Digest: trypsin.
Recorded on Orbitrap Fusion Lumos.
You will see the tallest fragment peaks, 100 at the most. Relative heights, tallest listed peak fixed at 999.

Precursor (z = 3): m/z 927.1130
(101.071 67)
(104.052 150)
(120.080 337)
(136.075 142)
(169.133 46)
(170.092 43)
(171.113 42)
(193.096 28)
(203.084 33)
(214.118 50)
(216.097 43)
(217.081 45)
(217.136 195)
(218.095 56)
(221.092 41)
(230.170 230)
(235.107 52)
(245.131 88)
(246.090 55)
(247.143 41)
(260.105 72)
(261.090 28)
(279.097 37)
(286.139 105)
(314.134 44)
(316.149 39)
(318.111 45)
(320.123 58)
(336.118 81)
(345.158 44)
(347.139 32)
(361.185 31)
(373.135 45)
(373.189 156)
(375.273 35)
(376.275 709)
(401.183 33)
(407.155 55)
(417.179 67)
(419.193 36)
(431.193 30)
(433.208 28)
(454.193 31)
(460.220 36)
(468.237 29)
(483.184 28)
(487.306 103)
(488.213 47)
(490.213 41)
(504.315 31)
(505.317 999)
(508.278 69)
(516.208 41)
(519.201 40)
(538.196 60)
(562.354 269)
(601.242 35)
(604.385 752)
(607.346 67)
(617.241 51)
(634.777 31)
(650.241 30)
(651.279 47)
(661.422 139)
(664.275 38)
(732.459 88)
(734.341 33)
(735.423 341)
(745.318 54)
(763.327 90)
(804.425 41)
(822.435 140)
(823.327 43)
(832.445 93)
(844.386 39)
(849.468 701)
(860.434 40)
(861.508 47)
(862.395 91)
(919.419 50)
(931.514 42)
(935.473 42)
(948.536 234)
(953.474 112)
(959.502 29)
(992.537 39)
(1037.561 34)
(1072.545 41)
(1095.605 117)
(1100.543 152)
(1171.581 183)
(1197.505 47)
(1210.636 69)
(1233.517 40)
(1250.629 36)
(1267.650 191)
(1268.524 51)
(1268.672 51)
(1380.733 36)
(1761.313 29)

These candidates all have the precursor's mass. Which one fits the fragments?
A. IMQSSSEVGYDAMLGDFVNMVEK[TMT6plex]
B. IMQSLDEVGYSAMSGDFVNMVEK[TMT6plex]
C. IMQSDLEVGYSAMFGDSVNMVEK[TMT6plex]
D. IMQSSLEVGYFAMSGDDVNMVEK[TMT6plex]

A (IMQSSSEVGYDAMLGDFVNMVEK[TMT6plex]).

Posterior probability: 99%
Marked peaks: immonium Q at 101.071, immonium M at 104.052, immonium F at 120.080, immonium Y at 136.075, int(LG) at 171.113, int(GY-CO) at 193.096, int(AM) at 203.084, int(VN) at 214.118, int(QS) at 216.097, int(SE) at 217.081, a2 at 217.136, int(NM-CO) at 218.095, int(GY) at 221.092, tag ion at 230.170, b2 at 245.131, int(NM) at 246.090, int(FV) at 247.143, int(MQ) at 260.105, int(YD) at 279.097, int(EVG) at 286.139, int(SEV) at 316.149, int(DAM) at 318.111, int(GDF) at 320.123, int(GYD) at 336.118, int(VNM) at 345.158, int(MQS) at 347.139, int(FVN) at 361.185, b3 at 373.189, y1 at 376.275, int(GYDA) at 407.155, int(MLGD) at 417.179, int(GDFV) at 419.193, int(DAML) at 431.193, int(LGDF) at 433.208, b4 at 460.220, y2-H2O at 487.306, y2 at 505.317, y3 at 604.385, y4 at 735.423, b7-H2O at 745.318, b7 at 763.327, y5-NH3 at 832.445, b8-H2O at 844.386, y5 at 849.468, b8 at 862.395, b9 at 919.419, y6-NH3 at 931.514, y6 at 948.536, y7 at 1095.605, b11 at 1197.505, y8 at 1210.636, y9-NH3 at 1250.629, y9 at 1267.650, y10 at 1380.733